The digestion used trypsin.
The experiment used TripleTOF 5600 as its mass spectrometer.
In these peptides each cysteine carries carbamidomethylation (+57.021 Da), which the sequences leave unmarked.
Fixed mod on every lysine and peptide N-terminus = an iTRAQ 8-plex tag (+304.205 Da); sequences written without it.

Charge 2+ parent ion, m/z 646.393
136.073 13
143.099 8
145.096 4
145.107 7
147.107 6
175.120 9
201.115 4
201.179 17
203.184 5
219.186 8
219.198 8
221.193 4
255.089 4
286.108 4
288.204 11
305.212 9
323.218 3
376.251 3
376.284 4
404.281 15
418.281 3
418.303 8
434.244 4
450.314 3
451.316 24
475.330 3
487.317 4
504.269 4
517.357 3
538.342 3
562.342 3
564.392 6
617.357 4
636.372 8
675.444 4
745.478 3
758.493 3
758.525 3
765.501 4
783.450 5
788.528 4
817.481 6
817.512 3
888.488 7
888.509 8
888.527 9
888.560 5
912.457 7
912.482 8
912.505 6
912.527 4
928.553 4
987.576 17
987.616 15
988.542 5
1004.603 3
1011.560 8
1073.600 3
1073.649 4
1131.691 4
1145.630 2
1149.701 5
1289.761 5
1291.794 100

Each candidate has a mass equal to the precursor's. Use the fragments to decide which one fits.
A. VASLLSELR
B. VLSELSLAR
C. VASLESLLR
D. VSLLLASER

It is A, VASLLSELR. Series b and y, matched ions: 11 for A, 4 for B, 9 for C and 3 for D.

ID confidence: very strong, 99%
Matched peaks:
mz,ion
175.120,y1+
288.204,y2+
305.212,tag ion
376.284,a1+
404.281,b1+
504.269,y4+
562.342,b3+
617.357,y5+
675.444,b4+
788.528,b5+
817.481,y7+
888.509,y8+
1004.603,b7+
1291.794,precursor+